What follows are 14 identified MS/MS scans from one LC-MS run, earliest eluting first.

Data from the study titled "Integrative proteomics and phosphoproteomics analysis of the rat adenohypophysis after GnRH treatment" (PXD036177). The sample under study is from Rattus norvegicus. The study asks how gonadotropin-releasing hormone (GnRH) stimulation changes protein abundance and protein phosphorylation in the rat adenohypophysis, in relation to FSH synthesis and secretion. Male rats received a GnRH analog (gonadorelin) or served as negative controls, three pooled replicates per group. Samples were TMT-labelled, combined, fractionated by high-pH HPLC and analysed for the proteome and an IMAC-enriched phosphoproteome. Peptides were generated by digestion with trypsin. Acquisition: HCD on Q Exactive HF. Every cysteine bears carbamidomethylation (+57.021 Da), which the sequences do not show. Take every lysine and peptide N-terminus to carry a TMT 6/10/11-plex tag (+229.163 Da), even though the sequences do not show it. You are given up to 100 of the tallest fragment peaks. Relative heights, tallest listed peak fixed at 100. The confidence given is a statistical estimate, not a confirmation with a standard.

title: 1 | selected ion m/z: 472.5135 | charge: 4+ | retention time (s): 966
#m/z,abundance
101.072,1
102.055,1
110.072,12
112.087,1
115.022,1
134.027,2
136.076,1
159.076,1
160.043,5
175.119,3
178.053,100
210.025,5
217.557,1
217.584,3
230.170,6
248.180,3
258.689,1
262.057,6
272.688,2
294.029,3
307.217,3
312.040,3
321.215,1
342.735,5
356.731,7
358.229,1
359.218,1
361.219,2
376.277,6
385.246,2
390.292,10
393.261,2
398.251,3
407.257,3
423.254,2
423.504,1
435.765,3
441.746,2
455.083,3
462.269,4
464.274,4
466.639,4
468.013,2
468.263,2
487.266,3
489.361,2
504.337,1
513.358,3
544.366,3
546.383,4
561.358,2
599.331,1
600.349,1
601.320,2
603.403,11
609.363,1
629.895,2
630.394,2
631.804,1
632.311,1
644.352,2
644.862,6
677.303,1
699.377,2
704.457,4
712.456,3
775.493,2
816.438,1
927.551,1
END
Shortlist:
1. QEITDKDHTVSR 90%
Intensity explained: 17%; From protein: Rho-associated protein kinase 1 (Rock1, Q63644); Location: 929-940; Measured neutral mass: 1886.025 Da
Annotation:
imm H	110.07
intact tag	230.17
b7++	644.86
y4	462.27
b2	487.27
y1	175.12
precursor-NH3++++	468.26
precursor-H2O++++	468.01
y9++	644.35
y3	361.22
b1	358.23
b5	816.44
imm E	102.06
y5	599.33
imm Q	101.07
imm R-NH3	112.09
b3	600.35

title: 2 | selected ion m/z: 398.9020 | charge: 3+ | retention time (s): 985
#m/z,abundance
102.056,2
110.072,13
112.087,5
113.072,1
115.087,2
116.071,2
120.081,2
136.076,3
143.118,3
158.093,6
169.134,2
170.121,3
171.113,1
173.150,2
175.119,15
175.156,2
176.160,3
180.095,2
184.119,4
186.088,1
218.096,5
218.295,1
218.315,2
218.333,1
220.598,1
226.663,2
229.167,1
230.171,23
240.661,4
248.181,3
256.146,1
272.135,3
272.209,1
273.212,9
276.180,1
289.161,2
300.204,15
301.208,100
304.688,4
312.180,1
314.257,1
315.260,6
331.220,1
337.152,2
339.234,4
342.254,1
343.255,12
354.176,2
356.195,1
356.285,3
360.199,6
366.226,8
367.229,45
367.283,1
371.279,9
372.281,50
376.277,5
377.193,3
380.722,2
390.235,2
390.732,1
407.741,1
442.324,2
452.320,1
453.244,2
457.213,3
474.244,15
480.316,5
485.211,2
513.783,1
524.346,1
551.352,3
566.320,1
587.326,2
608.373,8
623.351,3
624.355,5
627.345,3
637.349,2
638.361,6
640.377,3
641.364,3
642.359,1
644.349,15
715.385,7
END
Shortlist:
1. HIAGLNANR 99%
Intensity explained: 38%; From protein: S1 RNA-binding domain-containing protein 1 (Srbd1, D4A9B0); Location: 716-724; Measured neutral mass: 1193.684 Da
Annotation:
b1	367.23
intact tag	230.17
y4	474.24
y1	175.12
y6	644.35
imm H	110.07
b4	608.37
y7	715.39
y3	360.20
y1-NH3	158.09
b2	480.32
imm R-NH3	112.09
a1	339.23
b1++	184.12
b2++	240.66
b4++	304.69
b3	551.35
y4-NH3	457.21
y2-NH3	272.14
y5	587.33
y2	289.16
b3++	276.18
AGLN internal	356.20
a2	452.32

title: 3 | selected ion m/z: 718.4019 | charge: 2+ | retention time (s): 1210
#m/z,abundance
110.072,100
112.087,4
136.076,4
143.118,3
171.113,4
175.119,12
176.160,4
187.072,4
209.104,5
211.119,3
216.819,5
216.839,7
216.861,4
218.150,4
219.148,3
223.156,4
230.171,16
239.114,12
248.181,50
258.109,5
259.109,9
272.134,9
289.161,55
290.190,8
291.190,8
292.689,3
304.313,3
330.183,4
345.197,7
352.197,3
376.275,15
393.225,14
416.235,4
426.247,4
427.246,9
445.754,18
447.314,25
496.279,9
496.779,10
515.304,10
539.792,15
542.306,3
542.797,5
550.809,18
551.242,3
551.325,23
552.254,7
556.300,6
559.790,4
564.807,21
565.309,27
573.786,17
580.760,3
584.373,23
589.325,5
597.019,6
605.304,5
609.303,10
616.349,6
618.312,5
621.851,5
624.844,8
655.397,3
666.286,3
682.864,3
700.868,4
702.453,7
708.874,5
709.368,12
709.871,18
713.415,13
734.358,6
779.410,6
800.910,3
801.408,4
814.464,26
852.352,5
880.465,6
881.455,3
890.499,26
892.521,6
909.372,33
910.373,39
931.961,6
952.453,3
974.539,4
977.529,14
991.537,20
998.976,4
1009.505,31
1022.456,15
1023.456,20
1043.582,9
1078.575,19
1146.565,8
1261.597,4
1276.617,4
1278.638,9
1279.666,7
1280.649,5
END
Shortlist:
1. KDEPDAFR 90%
Intensity explained: 9%; From protein: Prolyl 4-hydroxylase subunit alpha-1 (P4ha1, P54001); Location: 435-442; Measured neutral mass: 1434.789 Da
Annotation:
b3-NH3	814.46
intact tag	230.17
y3	393.23
y1	175.12
b5	1043.58
b2	702.45
y6	734.36
y5	605.30
imm R-NH3	112.09

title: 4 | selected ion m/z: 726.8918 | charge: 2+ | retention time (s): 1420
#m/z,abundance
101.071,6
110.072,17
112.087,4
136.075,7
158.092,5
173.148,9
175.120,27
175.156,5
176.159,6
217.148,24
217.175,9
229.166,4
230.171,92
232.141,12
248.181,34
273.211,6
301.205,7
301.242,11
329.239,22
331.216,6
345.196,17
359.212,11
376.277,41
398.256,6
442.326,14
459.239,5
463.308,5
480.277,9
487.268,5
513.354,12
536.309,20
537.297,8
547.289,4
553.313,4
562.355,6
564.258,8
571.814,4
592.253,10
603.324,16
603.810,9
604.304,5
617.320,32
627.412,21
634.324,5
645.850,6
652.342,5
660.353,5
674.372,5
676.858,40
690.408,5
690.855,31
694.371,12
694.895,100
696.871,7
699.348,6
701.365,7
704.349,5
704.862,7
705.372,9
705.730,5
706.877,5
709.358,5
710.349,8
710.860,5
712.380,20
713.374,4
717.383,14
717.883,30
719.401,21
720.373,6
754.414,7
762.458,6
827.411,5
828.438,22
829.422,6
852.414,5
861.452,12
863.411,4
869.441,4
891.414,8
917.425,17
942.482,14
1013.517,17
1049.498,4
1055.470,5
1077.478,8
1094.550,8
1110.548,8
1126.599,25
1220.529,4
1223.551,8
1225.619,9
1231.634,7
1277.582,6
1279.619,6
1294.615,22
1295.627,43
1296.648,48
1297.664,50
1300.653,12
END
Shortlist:
1. ETSSEQWK 90%
Intensity explained: 16%; Measured neutral mass: 1451.769 Da
Annotation:
intact tag	230.17
y1	376.28
precursor-H2O++	717.88
b1	359.21
b6	891.41
y7	1094.55
y2	562.36
a1	331.22
imm Q	101.07
y3	690.41
b4	634.32
b3	547.29

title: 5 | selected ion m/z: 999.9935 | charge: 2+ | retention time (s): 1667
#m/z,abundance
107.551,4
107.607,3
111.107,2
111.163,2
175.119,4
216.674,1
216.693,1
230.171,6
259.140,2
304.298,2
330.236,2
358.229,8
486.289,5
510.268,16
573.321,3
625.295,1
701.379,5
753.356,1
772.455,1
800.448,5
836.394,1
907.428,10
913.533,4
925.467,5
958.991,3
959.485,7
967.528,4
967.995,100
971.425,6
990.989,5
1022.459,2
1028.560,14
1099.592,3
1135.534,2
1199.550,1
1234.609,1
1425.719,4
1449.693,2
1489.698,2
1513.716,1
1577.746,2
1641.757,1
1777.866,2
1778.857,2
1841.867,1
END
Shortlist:
1. QQSQVLDAM[Oxidation]QDSFTR 99%
Intensity explained: 82%; From protein: Clusterin (Clu, P05371); Location: 167-181; Measured neutral mass: 1997.972 Da
Annotation:
precursor-CH4SO++	968.00
y4	510.27
b7	1028.56
y8-CH4SO	907.43
b1	358.23
intact tag	230.17
y8	971.43
b2	486.29
b5	800.45
precursor-H2O++	990.99
b4	701.38
b6	913.53
y1	175.12
b11-CH4SO	1425.72
b3	573.32
b8	1099.59
y10-CH4SO	1135.53
a1	330.24
y2-NH3	259.14
y13-CH4SO	1449.69
y9-CH4SO	1022.46
y6	753.36
a5	772.46
y11-CH4SO	1234.61
y7-CH4SO	836.39
y14	1641.76
y5	625.30

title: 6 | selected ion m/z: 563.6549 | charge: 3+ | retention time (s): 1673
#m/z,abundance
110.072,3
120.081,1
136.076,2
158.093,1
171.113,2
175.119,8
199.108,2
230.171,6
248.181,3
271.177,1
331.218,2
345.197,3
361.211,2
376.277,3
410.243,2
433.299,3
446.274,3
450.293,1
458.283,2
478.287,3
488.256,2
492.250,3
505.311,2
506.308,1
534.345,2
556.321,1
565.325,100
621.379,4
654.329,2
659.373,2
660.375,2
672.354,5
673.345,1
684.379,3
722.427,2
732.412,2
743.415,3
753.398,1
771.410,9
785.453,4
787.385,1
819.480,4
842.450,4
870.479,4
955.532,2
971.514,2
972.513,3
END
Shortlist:
1. EEPSVVPTSTGK 99%
Intensity explained: 22%; From protein: RGD1560158 (Predicted), isoform CRA_b (Ndufaf2, A6I5J8); Location: 140-151; Measured neutral mass: 1687.943 Da
Annotation:
b5	771.41
intact tag	230.17
y4	621.38
b6	870.48
y6	819.48
y1	376.28
y2	433.30
a5	743.42
b2	488.26
b4-H2O	654.33
y5	722.43
y3	534.35
a1	331.22
y6++	410.24
b5-H2O	753.40

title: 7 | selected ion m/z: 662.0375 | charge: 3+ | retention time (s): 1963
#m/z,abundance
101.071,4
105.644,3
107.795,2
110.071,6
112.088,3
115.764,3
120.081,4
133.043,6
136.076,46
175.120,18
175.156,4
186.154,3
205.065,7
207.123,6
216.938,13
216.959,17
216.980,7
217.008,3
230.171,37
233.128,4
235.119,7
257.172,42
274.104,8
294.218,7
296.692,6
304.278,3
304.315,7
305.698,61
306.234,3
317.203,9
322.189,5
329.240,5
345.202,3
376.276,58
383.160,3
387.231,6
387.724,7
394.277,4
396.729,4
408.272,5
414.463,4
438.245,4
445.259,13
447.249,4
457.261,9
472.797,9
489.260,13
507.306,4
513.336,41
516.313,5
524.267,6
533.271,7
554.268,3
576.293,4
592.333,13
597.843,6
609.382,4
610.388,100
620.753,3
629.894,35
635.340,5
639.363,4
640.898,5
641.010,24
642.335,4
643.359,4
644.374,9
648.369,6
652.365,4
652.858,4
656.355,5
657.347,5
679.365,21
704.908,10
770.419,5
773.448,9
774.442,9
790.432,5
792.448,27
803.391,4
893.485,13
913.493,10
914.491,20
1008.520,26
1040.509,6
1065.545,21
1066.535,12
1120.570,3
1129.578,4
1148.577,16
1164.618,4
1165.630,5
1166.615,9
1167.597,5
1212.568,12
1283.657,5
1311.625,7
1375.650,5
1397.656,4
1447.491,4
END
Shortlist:
1. KVEESYTLLCQR 90%
Intensity explained: 18%; From protein: Rho guanine nucleotide exchange factor 12 (Arhgef12, Q5BMA6); Location: 1521-1532; Measured neutral mass: 1983.091 Da
Annotation:
imm Y	136.08
intact tag	230.17
y1	175.12
b8++	704.91
b4++	472.80
b1++	294.22
b7++	648.37
imm C(cam)	133.04
y8	1040.51
b6++	597.84
b5++	516.31
y6	790.43
precursor-NH3+++	656.36
b3++	408.27
b5-H2O++	507.31
y11	1397.66
y4	576.29
imm Q	101.07
b7-H2O++	639.36
imm R-NH3	112.09

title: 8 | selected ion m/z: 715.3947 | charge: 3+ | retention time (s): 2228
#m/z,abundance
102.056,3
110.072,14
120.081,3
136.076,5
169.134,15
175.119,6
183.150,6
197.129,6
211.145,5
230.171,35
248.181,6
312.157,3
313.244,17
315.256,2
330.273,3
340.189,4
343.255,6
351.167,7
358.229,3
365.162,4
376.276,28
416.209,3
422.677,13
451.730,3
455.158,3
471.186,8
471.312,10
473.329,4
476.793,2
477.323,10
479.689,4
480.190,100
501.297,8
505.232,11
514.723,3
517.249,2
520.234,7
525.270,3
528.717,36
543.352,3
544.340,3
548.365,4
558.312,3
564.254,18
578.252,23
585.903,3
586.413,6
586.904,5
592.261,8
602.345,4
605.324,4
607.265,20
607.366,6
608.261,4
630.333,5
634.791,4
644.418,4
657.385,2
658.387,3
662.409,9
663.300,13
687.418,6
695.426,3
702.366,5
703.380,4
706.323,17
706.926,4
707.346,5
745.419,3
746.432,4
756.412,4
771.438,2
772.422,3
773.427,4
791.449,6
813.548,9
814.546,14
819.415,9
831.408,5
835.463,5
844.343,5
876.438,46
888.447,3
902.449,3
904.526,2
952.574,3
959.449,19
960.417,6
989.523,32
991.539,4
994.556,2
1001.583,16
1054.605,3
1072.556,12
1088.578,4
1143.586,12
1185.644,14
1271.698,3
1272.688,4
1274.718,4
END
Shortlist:
1. QNTEEAGLAPLENATK 99%
Intensity explained: 21%; From protein: CDC16 cell division cycle 16 homolog (S. cerevisiae) (Cdc16, Q4V884); Location: 573-588; Measured neutral mass: 2143.162 Da
Annotation:
intact tag	230.17
y1	376.28
b7	959.45
y7	1001.58
b8	1072.56
b9	1143.59
y2	477.32
y4	662.41
y7++	501.30
y5	791.45
b4	702.37
b5	831.41
y3	548.37
y5-H2O	773.43
imm E	102.06
y8-H2O	1054.61
b1	358.23
b6	902.45
y11++	657.39
y6	904.53
Apparently also in the isolation window: CDSHDDPVLGLVSGQCR, charge 3, m/z 715.34; its peaks: y1 175.12, b2 505.23, y4 520.23, b3 592.26, y5 607.27, y7 819.42, b5 844.34, y8 876.44, y9 989.52, y11 1185.64

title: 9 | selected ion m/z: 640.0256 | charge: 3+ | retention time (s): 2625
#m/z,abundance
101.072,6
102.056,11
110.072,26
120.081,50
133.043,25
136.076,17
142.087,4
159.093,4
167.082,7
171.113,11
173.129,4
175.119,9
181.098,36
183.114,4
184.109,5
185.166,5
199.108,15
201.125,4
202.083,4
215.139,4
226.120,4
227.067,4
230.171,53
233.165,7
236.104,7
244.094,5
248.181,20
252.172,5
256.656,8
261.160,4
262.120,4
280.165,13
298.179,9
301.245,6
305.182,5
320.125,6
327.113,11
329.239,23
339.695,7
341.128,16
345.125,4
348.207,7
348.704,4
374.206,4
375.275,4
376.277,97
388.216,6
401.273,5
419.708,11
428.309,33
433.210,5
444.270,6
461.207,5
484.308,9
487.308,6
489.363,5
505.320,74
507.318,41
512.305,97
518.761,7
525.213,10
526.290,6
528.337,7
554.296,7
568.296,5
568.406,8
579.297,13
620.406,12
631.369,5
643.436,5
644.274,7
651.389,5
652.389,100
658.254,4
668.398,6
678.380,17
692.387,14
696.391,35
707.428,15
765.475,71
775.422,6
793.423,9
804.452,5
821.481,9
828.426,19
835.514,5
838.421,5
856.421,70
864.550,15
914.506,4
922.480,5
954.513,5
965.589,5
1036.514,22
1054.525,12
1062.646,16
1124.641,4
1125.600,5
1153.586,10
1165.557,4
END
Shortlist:
1. GPQPSCPTVLFEK 99%
Intensity explained: 65%; From protein: Microtubule-associated protein 1S (Map1s, P0C5W1); Location: 368-380; Measured neutral mass: 1917.055 Da
Annotation:
y3	652.39
b3	512.31
y1	376.28
y2	505.32
y4	765.48
b6	856.42
intact tag	230.17
imm F	120.08
PT-H2O internal	181.10
b5	696.39
imm C(cam)	133.04
b8-H2O	1036.51
a6	828.43
b5-H2O	678.38
y7	1062.65
PT internal	199.11
y5	864.55
PTV-H2O internal	280.17
b8	1054.53
imm E	102.06
PT-CO internal	171.11
PSC-H2O internal	327.11
b9	1153.59
PTV internal	298.18
a3	484.31
LF-CO internal	233.17
imm Q	101.07
y2-H2O	487.31
a5	668.40
a9	1125.60
y6	965.59
TV-H2O internal	183.11
LF internal	261.16
TV internal	201.13
PQ internal	226.12
TV-CO internal	173.13
PSC internal	345.13

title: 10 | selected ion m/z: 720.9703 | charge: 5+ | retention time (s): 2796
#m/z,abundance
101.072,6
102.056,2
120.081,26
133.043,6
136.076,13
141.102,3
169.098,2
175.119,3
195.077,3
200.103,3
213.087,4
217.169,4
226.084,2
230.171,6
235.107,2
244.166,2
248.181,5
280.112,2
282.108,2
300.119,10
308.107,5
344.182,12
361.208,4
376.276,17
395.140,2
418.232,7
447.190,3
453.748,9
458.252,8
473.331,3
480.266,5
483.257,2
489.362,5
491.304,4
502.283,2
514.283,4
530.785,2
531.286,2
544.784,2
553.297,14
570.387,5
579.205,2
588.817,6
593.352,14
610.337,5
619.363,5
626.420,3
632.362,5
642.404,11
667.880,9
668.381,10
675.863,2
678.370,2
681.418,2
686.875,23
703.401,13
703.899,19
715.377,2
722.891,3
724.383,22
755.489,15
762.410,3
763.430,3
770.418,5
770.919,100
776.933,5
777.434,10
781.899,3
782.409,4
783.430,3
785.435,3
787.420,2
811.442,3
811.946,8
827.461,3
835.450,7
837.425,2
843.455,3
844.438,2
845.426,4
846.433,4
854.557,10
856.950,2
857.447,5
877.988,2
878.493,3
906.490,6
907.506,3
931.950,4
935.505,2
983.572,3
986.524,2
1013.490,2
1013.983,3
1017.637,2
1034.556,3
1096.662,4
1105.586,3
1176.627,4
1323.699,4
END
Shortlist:
1. YSIQNAQAAFCFSETIPAPTGKEEAQQR 99%
Intensity explained: 44%; From protein: Somatotropin (Gh1, P01244); Location: 68-95; Measured neutral mass: 3599.815 Da
Annotation:
y12++	770.92
imm F	120.08
y10++	686.88
b3	593.35
b4-H2O	703.40
imm Y	136.08
ETI internal	344.18
y10+++	458.25
b5	835.45
intact tag	230.17
b6	906.49
imm Q	101.07
imm C(cam)	133.04
b2	480.27
b9	1176.63
y12+++	514.28
b10	1323.70
a6	878.49
y1	175.12
b8	1105.59
y12-NH3++	762.41
b7	1034.56
y13++	827.46
imm E	102.06
y14++	877.99
CFS internal	395.14
Apparently also in the isolation window: TPTLIVYGDQDPMGSSSFQHLK, charge 4, m/z 720.63; its peaks: y1 376.28, y2 489.36, y3 626.42, b4 642.40, b5 755.49, b6 854.56

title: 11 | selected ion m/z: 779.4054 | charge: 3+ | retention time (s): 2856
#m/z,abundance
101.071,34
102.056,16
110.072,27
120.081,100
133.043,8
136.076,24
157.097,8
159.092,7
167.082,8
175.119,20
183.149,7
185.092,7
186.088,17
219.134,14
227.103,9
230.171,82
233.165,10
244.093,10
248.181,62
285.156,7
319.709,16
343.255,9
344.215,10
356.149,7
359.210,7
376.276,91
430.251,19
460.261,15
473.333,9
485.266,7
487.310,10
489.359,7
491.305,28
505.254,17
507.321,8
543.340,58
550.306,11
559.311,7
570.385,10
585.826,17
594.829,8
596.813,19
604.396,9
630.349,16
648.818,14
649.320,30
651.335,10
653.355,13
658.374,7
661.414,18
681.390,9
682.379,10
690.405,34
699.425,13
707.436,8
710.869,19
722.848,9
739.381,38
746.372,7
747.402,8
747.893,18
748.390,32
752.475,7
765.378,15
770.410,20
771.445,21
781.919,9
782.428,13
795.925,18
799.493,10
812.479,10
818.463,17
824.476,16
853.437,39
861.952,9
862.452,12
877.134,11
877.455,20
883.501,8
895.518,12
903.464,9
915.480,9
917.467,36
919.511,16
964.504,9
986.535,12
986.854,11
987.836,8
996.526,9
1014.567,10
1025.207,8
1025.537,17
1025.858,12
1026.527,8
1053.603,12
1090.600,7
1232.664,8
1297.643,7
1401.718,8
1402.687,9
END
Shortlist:
1. GLSPLDNHELDGLDQVGQIS 98%
Intensity explained: 23%; From protein: Protein tyrosine phosphatase, receptor-type, F interacting protein, binding protein 2, isoform CRA_e (Ppfibp2, A6I7S0); Location: 868-887; Measured neutral mass: 2335.194 Da
Annotation:
intact tag	230.17
b14++	853.44
b12++	739.38
b15++	917.47
imm Q	101.07
imm H	110.07
b9++	596.81
b11++	710.87
b13++	795.93
imm E	102.06
y2	219.13
b10++	653.36
b6	812.48
b3	487.31
y7	746.37

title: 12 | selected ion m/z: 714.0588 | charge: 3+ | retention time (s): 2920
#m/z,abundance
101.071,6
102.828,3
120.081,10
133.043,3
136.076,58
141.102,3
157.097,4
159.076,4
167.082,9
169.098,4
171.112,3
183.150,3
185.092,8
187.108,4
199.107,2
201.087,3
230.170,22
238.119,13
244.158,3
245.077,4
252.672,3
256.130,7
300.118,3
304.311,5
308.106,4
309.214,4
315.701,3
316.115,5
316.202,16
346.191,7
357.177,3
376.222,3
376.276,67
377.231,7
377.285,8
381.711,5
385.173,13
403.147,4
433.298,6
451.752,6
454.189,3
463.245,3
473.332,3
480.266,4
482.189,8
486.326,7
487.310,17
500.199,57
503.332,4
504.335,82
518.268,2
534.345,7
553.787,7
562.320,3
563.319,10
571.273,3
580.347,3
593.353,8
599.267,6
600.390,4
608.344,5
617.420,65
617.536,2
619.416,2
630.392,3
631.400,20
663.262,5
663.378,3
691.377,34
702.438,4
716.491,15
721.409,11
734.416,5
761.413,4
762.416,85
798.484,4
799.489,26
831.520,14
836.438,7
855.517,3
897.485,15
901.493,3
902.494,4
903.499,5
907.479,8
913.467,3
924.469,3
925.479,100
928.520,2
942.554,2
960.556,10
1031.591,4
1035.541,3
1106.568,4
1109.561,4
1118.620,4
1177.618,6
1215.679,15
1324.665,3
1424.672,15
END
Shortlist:
1. FWQAYPSAEDVLQK 99%
Intensity explained: 74%; From protein: Ubiquitin-like modifier activating enzyme 6 (Uba6, A0ABK0LTY5); Location: 923-936; Measured neutral mass: 2139.155 Da
Annotation:
b5	925.48
b4	762.42
y2	504.34
y1	376.28
y3	617.42
imm Y	136.08
PSAED internal	500.20
b3	691.38
intact tag	230.17
y2-NH3	487.31
a5	897.49
y4	716.49
y9	1215.68
b10	1424.67
y5	831.52
PSAE internal	385.17
PSA-H2O internal	238.12
b2	563.32
imm F	120.08
y6	960.56
PS-H2O internal	167.08
PS internal	185.09
PSA internal	256.13
y2-H2O	486.33
imm Q	101.07
PSAEDV internal	599.27
a4	734.42
y9++	608.34
AED internal	316.12
y8	1118.62
SAED internal	403.15
PS-CO internal	157.10
y3-NH3	600.39
ED internal	245.08
SA internal	159.08
y7	1031.59
b7	1109.56
y3++	309.21
y2++	252.67
AE internal	201.09
a3	663.38
y2-NH3++	244.16
y6-H2O	942.55

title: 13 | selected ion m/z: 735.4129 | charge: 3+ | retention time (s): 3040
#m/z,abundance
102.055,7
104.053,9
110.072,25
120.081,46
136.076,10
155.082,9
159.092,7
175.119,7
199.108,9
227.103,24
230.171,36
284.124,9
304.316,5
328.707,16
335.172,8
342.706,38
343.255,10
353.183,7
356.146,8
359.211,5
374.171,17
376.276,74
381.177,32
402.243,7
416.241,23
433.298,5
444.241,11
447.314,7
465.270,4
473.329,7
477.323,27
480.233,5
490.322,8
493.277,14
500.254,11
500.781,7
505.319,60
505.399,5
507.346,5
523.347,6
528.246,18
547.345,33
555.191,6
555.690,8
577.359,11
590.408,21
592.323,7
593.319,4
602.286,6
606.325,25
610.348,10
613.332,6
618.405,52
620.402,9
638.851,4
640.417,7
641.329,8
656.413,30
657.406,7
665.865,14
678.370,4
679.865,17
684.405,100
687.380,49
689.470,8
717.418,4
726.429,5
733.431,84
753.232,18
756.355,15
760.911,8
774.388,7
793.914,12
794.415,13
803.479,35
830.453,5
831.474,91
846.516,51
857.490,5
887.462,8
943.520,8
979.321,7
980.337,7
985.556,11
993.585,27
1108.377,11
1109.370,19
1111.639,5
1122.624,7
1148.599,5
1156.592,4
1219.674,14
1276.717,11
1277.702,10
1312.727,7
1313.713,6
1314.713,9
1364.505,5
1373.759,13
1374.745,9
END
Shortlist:
1. LFGHFPGPEFLDIEK 99%
Intensity explained: 71%; From protein: Rho GTPase-activating protein 12 (Arhgap12, A0A8I6AN18); Location: 174-188; Measured neutral mass: 2203.217 Da
Annotation:
b4	684.41
b5	831.47
y4	733.43
y1	376.28
y2	505.32
y3	618.41
y5	846.52
y10++	687.38
imm F	120.08
b4++	342.71
intact tag	230.17
a5	803.48
b3	547.35
PGPE internal	381.18
a4	656.41
y6	993.59
b9++	606.33
imm H	110.07
PE internal	227.10
b5++	416.24
PGPEF internal	528.25
PEF internal	374.17
b10++	679.87
y8	1219.67
b7++	493.28
b12++ M+1	794.42
y10	1373.76
b12++	793.91
b7	985.56
y8++	610.35
b1	343.26
PG internal	155.08
PE-CO internal	199.11
GPE internal	284.12
y11++	760.91
PGPEFL internal	641.33
b2	490.32
y7	1122.62
imm E	102.06
PEFLD internal	602.29
y10-H2O++	678.37
y9++	638.85

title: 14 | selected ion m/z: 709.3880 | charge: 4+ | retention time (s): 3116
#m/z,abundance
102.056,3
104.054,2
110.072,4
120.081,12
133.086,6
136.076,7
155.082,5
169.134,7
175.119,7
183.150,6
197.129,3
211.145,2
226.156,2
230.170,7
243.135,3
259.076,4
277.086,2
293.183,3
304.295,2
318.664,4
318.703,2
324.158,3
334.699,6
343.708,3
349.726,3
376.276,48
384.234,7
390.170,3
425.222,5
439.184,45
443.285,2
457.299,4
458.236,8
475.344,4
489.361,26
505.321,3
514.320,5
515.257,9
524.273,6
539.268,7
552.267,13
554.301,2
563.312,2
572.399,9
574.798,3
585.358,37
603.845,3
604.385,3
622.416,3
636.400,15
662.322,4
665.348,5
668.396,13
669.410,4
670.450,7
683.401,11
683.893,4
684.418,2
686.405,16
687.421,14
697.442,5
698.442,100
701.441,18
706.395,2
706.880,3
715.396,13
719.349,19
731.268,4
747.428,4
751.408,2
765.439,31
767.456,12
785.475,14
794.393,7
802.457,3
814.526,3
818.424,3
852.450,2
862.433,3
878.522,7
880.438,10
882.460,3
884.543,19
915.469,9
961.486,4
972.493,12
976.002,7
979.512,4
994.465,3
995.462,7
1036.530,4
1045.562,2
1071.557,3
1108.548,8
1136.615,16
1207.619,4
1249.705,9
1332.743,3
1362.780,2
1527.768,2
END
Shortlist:
1. AAAAATVVPPMVGGPPFVGPVGFGPADR 99%
Intensity explained: 27%; From protein: RNA-binding protein 42 (Rbm42, Q6AXT7); Location: 101-128; Measured neutral mass: 2833.523 Da
Annotation:
b5	585.36
b8	884.54
y7	719.35
b6	686.41
b7	785.48
b6-H2O	668.40
y10	972.49
b7-H2O	767.46
imm F	120.08
y5	515.26
y9	915.47
y4	458.24
y20++	976.00
y1	175.12
PPMVGG internal	539.27
intact tag	230.17
b4	514.32
VPPM internal	425.22
y6	662.32
y11	1071.56
y8	818.42
imm M	104.05
b3	443.29
Apparently also in the isolation window: NLQIPPEDLIEM[Oxidation]LK, charge 3, m/z 709.74; its peaks: y1 376.28, b2 457.30, y2 489.36, y3 636.40, b4 698.44, y4 765.44, y5 878.52, b8 1136.62, b9 1249.71, b10 1362.78